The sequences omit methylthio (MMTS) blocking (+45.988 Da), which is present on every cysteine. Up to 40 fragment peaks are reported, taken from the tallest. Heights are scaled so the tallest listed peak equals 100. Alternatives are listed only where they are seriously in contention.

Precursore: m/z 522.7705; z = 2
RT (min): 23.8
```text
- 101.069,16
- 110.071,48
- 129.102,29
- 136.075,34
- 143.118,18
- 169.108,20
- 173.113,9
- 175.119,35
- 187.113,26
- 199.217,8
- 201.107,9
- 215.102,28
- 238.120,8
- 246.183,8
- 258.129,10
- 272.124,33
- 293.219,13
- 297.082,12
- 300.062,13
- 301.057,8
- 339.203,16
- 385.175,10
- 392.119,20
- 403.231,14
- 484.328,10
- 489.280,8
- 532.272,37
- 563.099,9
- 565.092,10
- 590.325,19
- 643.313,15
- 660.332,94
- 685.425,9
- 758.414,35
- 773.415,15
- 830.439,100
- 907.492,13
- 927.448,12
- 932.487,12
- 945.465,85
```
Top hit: VDGLQEVER
Match probability: 99%
Modifications: none
Formula: C43H73N13O17
Calculated mass: 1043.5247 Da
Error: +1.6 ppm
Explained intensity: 50%
Cleavages seen: 7 of 8
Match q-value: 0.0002
Measured neutral mass: 1043.526 Da
Ions assigned:
  175.12 y1
  215.10 b2
  258.13 y4-NH3^2
  272.12 b3
  403.23 y3
  532.27 y4
  660.33 y5
  773.42 y6
  830.44 y7
  927.45 y8-H2O
  945.47 y8

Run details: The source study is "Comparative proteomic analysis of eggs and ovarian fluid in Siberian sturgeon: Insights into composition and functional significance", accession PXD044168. Sample source (organism): Acipenser baerii. Comparative proteomic study of eggs and ovarian fluid collected from the same five hormonally stimulated Siberian sturgeon females in the spawning season. The aim was to characterise the protein composition of both materials and identify differentially abundant proteins and their functions. Protease used: trypsin. Analysis was carried out on Orbitrap Exploris 480.